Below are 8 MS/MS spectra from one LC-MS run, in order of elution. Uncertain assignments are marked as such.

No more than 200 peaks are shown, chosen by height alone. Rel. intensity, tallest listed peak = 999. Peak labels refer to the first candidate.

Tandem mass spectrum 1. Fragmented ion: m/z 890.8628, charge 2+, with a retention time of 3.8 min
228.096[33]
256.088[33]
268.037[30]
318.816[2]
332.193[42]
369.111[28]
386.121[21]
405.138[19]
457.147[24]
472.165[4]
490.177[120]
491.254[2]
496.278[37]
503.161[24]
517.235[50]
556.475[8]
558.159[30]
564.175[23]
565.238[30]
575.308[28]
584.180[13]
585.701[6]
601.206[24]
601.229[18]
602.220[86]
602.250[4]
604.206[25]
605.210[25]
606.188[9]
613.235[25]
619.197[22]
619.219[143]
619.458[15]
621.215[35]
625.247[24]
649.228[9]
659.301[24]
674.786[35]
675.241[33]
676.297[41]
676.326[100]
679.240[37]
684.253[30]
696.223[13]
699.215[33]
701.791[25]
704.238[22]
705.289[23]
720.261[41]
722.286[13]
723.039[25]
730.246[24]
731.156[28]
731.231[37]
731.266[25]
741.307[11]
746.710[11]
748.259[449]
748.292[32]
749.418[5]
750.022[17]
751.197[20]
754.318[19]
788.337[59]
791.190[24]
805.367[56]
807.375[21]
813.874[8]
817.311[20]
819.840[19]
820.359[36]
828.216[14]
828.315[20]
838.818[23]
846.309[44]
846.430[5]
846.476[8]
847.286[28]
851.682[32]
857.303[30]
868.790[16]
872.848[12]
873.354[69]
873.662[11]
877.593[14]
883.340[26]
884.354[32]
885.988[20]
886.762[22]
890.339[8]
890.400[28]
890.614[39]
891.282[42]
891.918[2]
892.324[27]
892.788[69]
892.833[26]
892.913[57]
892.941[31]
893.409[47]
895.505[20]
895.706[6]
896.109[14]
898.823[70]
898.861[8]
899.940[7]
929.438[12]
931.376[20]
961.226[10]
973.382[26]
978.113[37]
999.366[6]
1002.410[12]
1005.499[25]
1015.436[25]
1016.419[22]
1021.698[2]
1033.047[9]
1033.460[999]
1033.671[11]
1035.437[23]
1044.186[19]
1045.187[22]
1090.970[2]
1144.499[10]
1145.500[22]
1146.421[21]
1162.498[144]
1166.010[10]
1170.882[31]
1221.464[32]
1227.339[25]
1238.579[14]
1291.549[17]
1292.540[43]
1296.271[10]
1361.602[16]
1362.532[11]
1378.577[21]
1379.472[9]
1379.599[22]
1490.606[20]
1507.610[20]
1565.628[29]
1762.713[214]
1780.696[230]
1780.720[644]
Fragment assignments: 332.193 (y3), 676.326 (y6), 805.367 (y7), 1033.460 (y9), 517.235 (y9²⁺), 1162.498 (y10), 1291.549 (y11), 1378.577 (y12), 1507.610 (y13), 754.318 (y13²⁺), 490.177 (b4), 619.219 (b5), 748.259 (b6), 659.301 (y6-NH3), 788.337 (y7-NH3), 1144.499 (y10-H2O), 1490.606 (y13-NH3), 472.165 (b4-H2O), 601.206 (b5-H2O), 730.246 (b6-H2O), 1780.720 (precursor)
Sequences that fit:
1. (cam)-SEESEEPMETDQNAK, probability 0.75
2. something unlisted, probability 0.25

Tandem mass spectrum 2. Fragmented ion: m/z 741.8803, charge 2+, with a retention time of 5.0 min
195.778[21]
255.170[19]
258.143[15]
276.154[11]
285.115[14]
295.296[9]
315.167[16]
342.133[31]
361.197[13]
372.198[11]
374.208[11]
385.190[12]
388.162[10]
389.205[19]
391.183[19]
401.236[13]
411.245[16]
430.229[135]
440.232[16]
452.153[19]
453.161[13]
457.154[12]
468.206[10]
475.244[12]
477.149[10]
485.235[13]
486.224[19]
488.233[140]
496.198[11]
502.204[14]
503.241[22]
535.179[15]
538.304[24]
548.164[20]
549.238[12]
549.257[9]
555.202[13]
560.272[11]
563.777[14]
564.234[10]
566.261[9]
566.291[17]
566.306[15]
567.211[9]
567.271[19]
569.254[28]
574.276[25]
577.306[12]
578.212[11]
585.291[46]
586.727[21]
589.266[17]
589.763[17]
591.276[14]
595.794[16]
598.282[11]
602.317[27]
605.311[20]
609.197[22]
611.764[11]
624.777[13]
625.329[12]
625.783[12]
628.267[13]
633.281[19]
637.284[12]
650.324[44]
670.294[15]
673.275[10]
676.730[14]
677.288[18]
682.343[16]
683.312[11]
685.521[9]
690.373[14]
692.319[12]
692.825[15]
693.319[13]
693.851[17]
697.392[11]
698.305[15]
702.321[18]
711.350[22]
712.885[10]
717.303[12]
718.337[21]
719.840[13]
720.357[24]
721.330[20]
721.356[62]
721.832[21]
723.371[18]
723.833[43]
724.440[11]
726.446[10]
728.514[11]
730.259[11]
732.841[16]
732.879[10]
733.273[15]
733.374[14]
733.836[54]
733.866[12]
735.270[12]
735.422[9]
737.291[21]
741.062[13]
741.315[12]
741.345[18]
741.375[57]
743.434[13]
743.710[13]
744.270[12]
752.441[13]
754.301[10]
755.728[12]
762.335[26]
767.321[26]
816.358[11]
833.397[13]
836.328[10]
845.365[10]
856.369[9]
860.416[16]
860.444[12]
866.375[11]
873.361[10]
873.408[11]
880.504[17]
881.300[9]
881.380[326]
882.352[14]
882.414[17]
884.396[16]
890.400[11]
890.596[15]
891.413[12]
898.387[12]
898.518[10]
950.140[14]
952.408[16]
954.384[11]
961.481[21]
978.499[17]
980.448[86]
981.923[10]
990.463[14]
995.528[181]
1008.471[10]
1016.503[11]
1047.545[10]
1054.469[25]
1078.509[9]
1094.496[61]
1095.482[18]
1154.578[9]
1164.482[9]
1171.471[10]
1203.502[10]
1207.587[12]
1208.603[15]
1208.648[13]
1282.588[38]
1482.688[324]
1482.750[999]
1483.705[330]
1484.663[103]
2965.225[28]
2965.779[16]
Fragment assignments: 276.154 (y2), 391.183 (y3), 488.233 (y4), 538.304 (b4), 752.441 (b6), 880.504 (b7), 995.528 (b8), 1207.587 (b10), 258.143 (y2-H2O), 1154.578 (y10-H2O), 735.422 (b6-NH3), 978.499 (b8-NH3), 595.794 (b10-NH3²⁺), 411.245 (a3), 732.879 (precursor-H2O²⁺), 733.374 (precursor-NH3²⁺), 1482.750 (precursor)
Sequences that fit:
1. (cam)-RPQVTLQDPDEK, probability 0.30
2. something unlisted, probability 0.70

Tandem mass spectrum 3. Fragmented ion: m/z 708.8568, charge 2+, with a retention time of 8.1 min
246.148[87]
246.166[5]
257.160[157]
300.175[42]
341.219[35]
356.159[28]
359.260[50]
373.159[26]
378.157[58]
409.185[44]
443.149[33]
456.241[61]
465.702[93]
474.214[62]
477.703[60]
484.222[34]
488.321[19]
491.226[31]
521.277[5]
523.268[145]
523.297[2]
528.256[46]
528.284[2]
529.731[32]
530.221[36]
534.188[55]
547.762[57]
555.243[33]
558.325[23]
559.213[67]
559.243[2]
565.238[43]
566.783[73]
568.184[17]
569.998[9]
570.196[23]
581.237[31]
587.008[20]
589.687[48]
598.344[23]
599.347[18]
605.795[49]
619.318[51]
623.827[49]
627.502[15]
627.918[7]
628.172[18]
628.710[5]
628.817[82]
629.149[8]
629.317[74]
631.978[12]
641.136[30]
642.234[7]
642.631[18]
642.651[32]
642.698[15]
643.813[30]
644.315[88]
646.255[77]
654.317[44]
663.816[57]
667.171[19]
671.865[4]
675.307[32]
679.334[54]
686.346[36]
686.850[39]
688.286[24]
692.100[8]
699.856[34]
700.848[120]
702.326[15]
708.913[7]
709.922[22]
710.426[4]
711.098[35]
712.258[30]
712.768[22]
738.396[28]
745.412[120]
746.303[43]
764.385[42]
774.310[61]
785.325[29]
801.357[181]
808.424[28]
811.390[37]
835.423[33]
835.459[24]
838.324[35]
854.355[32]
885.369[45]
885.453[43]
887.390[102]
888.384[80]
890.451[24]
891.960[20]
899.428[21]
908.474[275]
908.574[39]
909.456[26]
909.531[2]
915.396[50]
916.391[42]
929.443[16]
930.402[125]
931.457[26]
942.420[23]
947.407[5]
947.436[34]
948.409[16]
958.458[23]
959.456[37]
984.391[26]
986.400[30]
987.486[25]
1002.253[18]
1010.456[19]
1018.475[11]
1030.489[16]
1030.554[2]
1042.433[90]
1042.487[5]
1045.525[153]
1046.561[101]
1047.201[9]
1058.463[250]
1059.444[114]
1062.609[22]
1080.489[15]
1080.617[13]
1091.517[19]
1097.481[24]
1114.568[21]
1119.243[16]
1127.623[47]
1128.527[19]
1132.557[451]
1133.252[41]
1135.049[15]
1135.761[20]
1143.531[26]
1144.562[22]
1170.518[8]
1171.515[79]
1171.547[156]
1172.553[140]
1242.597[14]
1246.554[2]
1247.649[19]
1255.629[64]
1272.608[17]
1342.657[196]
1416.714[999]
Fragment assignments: 359.260 (y3), 745.412 (y6), 908.474 (y7), 1045.525 (y8), 523.268 (y8²⁺), 1132.557 (y9), 566.783 (y9²⁺), 801.357 (b6), 930.402 (b7), 465.702 (b7²⁺), 1058.463 (b8), 529.731 (b8²⁺), 1171.547 (b9), 300.175 (y5-NH3²⁺), 890.451 (y7-H2O), 1114.568 (y9-H2O), 491.226 (b4-H2O), 257.160 (a2), 699.856 (precursor-H2O²⁺), 1416.714 (precursor), 341.219 (internal-QLV), 559.213 (internal-HYEE), 1172.553 (b9 13C)
Sequences that fit:
1. (cam)-NISHYEEQLVK, probability 0.60
2. something unlisted, probability 0.40

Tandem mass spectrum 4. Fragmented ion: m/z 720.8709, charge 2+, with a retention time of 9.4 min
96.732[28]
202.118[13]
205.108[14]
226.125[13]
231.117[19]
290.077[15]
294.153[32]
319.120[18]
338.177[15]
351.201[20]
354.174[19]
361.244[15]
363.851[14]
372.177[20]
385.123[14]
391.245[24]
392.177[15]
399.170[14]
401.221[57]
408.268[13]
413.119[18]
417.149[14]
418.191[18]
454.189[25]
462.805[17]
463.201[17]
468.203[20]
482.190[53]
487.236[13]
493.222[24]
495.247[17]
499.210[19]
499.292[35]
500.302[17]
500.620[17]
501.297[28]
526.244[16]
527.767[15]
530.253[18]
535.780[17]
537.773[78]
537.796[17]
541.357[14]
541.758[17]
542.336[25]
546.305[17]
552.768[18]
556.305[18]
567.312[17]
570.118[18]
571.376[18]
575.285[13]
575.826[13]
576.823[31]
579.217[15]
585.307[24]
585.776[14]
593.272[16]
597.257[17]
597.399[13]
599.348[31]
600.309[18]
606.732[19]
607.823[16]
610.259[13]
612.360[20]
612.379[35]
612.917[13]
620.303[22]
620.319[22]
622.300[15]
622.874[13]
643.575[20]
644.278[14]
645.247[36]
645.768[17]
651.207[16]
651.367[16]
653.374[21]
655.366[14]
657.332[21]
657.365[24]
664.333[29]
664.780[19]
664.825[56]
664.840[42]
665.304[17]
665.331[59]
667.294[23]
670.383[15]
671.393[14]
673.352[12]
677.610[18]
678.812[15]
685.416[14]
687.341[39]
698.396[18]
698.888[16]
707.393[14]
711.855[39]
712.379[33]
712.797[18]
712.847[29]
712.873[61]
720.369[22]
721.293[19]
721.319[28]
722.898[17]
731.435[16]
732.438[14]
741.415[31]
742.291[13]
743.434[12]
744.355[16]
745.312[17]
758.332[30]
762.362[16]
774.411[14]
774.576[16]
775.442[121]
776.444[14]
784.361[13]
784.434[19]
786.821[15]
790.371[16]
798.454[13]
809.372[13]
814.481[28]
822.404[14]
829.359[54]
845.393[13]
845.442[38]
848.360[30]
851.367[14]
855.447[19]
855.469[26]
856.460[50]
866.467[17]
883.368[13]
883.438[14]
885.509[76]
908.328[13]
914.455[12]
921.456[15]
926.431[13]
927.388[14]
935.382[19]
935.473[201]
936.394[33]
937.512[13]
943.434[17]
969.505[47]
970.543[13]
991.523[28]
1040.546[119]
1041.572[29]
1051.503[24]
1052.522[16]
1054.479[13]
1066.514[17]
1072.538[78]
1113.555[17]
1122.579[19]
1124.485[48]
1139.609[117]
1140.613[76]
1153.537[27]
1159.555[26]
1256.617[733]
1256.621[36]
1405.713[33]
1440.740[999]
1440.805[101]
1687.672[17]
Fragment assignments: 499.292 (y4), 612.379 (y5), 775.442 (y6), 935.473 (y7), 1072.538 (y8), 1159.555 (y9), 1256.621 (y10), 664.333 (y11²⁺), 829.359 (b7), 1153.537 (b10), 620.303 (y10-NH3²⁺), 351.201 (b4-H2O), 711.855 (precursor-H2O²⁺), 1440.740 (precursor), 664.840 (y11²⁺ 13C), 776.444 (y6 13C)
Sequences that fit:
1. LAPSHC(cam)YLPNLR, probability 0.90
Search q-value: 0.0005

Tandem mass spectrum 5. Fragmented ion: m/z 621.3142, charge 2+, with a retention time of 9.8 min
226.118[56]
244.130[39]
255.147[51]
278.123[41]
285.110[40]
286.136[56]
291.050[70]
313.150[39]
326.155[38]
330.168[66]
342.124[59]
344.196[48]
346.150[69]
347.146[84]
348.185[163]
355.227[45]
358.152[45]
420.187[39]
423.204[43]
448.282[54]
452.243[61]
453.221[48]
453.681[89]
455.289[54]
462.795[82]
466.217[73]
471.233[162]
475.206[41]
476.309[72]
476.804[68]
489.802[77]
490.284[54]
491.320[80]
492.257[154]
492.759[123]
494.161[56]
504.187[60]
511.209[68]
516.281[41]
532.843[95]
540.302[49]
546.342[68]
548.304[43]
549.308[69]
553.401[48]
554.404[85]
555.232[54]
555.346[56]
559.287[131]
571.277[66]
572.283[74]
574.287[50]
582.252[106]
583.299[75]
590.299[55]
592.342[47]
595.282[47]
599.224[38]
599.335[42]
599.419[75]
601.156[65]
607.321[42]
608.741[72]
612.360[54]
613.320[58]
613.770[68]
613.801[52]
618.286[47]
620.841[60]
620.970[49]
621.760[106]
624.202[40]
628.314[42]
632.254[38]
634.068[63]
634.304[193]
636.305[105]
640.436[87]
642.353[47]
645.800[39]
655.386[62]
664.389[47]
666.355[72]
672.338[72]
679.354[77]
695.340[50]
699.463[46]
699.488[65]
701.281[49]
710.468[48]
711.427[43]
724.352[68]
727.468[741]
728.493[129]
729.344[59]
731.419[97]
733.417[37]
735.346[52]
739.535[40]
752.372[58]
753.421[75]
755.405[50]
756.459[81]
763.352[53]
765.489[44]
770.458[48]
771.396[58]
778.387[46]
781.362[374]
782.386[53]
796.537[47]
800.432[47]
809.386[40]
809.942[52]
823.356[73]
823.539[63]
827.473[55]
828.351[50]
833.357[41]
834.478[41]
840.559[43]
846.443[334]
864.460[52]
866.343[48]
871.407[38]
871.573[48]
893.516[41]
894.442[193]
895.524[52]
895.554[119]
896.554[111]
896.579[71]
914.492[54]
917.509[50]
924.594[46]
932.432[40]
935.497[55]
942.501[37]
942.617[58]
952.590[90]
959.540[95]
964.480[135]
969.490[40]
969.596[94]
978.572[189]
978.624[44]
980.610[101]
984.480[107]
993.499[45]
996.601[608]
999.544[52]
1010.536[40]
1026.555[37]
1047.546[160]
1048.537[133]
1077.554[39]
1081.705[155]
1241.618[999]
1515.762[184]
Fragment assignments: 348.185 (y3), 771.396 (y6), 1047.546 (y8), 358.152 (b2), 471.233 (b3), 634.304 (b4), 781.362 (b5), 894.442 (b6), 244.130 (y2-NH3), 453.221 (b3-H2O), 763.352 (b5-H2O), 1241.618 (precursor)
Sequences that fit:
1. (cam)-HYIYFLSNK, probability 0.35
2. H(cam)YIYFLSNK, probability 0.05
3. something unlisted, probability 0.60
Too few site-determining ions to place the modification firmly.

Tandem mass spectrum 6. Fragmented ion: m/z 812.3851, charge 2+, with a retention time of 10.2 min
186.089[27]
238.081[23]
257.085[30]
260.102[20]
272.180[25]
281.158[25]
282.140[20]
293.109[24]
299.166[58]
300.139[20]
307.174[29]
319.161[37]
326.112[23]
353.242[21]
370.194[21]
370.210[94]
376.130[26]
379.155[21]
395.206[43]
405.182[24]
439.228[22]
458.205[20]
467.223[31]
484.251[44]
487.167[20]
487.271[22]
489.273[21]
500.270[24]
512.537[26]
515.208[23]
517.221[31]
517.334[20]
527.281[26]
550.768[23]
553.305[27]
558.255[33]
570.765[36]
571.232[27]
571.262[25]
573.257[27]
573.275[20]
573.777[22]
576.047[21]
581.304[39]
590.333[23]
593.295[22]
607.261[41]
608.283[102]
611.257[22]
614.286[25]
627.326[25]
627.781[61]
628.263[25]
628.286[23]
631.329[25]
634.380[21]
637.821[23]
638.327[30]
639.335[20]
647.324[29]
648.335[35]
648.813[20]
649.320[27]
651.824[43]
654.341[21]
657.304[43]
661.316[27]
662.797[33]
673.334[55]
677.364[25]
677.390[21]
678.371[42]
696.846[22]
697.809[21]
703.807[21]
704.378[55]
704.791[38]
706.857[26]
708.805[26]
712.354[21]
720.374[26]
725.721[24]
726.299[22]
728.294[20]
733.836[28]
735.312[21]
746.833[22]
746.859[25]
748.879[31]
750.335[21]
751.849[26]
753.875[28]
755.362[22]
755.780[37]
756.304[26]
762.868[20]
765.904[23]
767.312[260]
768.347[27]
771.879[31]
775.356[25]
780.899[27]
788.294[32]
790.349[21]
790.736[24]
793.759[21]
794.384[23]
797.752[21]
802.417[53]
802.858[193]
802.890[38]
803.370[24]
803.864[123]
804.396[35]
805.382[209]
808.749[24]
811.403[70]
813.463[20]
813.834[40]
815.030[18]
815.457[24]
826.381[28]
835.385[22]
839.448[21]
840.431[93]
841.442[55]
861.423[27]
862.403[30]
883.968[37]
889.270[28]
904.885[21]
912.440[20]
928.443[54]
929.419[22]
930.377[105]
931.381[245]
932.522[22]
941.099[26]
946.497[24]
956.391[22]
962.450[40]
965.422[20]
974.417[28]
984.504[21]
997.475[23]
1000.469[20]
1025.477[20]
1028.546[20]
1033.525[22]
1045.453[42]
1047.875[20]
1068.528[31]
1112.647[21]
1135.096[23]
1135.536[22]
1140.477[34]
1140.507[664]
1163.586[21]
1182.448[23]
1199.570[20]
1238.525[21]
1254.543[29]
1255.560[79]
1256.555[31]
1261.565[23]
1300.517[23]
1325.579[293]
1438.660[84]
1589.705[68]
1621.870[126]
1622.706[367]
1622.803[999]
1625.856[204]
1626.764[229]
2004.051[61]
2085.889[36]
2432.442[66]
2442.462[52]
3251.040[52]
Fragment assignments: 767.312 (y5), 930.377 (y6), 1140.507 (y8), 570.765 (y8²⁺), 1254.543 (y9), 627.781 (y9²⁺), 1325.579 (y10), 1438.660 (y11), 755.362 (y12²⁺), 186.089 (b2), 299.166 (b3), 370.210 (b4), 484.251 (b5), 581.304 (b6), 746.859 (y12-NH3²⁺), 281.158 (b3-H2O), 282.140 (b3-NH3), 467.223 (b5-NH3), 677.364 (b7-NH3), 839.448 (b8-H2O), 840.431 (b8-NH3), 1000.469 (b9-NH3), 553.305 (a6), 803.370 (precursor-H2O²⁺), 571.262 (y8²⁺ 13C), 628.286 (y9²⁺ 13C), 841.442 (b8-NH3 13C)
Sequences that fit:
1. NALANPLYC(cam)PD(cam)YR, probability 0.25
2. something unlisted, probability 0.75

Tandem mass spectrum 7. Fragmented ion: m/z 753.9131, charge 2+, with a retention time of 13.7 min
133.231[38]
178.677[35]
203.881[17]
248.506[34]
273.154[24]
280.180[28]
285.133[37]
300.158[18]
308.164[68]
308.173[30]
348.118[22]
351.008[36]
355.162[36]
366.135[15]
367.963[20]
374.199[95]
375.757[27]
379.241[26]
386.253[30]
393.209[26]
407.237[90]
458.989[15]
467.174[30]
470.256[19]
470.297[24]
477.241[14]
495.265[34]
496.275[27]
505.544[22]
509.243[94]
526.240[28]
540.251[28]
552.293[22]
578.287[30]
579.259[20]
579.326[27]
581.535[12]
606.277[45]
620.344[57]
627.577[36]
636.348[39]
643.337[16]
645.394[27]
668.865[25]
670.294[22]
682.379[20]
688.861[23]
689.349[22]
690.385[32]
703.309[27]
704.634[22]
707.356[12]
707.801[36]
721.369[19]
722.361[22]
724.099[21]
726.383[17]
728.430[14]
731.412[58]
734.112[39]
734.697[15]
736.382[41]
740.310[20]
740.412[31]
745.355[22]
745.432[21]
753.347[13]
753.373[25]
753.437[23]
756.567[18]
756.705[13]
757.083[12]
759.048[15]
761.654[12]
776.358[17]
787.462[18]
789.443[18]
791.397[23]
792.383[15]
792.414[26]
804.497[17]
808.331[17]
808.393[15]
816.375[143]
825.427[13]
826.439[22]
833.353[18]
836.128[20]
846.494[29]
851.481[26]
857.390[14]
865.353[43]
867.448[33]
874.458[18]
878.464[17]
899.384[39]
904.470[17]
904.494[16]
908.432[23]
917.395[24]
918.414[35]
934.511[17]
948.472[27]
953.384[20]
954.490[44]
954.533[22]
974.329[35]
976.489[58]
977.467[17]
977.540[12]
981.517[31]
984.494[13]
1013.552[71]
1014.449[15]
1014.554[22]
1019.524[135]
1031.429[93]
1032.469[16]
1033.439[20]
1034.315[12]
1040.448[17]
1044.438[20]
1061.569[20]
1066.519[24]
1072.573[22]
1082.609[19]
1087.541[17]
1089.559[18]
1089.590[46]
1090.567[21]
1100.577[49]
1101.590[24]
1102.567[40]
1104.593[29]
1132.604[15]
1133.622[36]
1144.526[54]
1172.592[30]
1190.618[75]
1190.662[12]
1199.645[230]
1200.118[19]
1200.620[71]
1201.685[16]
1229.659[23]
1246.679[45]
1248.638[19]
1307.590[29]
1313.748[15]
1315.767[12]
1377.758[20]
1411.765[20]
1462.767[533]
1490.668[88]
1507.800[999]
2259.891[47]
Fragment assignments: 787.462 (y7), 1013.552 (y9), 1100.577 (y10), 1199.645 (y11), 308.173 (b2), 407.237 (b3), 791.397 (b7), 904.494 (b8), 1019.524 (b9), 1132.604 (b10), 470.297 (y4-H2O), 280.180 (a2), 379.241 (a3), 1104.593 (a10), 1014.554 (y9 13C), 1101.590 (y10 13C)
Sequences that fit:
1. (cam)-HLVSPEALDLLDK, probability 0.25
2. something unlisted, probability 0.75

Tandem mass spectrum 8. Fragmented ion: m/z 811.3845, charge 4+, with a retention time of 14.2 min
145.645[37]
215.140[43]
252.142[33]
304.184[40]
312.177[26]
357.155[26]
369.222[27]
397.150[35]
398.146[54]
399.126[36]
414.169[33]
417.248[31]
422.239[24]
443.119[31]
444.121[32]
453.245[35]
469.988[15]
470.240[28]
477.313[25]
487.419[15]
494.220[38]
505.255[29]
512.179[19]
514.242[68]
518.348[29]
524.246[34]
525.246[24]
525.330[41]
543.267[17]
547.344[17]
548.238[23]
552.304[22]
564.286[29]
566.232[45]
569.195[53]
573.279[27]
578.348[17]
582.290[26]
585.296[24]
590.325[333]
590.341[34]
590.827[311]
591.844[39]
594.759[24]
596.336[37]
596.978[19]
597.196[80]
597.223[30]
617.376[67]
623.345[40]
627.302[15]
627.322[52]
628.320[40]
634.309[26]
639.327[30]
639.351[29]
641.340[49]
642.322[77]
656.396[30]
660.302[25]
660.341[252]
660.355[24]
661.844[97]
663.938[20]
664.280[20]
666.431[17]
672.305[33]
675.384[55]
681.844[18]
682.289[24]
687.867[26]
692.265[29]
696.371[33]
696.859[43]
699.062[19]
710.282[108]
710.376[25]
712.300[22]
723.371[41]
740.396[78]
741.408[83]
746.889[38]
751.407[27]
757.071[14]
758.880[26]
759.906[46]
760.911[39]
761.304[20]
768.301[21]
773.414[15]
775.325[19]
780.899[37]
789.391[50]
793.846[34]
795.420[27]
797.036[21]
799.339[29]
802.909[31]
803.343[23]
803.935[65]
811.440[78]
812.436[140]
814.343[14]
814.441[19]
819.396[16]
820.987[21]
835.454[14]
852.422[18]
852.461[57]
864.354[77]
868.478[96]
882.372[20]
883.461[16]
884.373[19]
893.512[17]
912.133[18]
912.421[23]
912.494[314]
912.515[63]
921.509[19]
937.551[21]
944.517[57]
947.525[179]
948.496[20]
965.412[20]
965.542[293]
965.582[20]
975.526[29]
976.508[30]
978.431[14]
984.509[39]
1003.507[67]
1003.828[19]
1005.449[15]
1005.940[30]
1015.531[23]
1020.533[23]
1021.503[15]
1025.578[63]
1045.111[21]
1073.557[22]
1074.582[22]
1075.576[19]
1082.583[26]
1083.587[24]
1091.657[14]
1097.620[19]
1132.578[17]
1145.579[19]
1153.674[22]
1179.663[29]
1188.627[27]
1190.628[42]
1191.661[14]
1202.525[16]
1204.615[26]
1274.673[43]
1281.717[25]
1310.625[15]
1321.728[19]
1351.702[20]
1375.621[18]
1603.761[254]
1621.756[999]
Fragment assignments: 312.177 (y2), 514.242 (y4), 627.322 (y5), 740.396 (y6), 912.494 (y8), 1025.578 (y9), 1082.583 (y10), 1179.663 (y11), 590.325 (y11²⁺), 696.371 (y13²⁺), 723.371 (y6-NH3), 639.327 (y12-NH3²⁺), 687.867 (y13-NH3²⁺), 1621.756 (y15-NH3), 590.827 (y11²⁺ 13C), 628.320 (y5 13C), 1083.587 (y10 13C)
Sequences that fit:
1. NGTAHGNSTHPM(ox)HSRC(cam)SPDPGLTALLSDHR selected as M+3, probability 0.60
2. N(deam)GTAHGNSTHPM(ox)HSRC(cam)SPDPGLTALLSDHR selected as M+2, probability 0.20
3. something unlisted, probability 0.20
Either deamidation, or the instrument picked a heavier isotope.

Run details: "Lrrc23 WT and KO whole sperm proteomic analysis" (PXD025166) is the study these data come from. organism=Mus musculus. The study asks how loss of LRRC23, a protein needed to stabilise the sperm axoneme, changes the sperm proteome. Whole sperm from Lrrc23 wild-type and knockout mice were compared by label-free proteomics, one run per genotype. Protein cleavage by trypsin. Recorded on timsTOF Pro.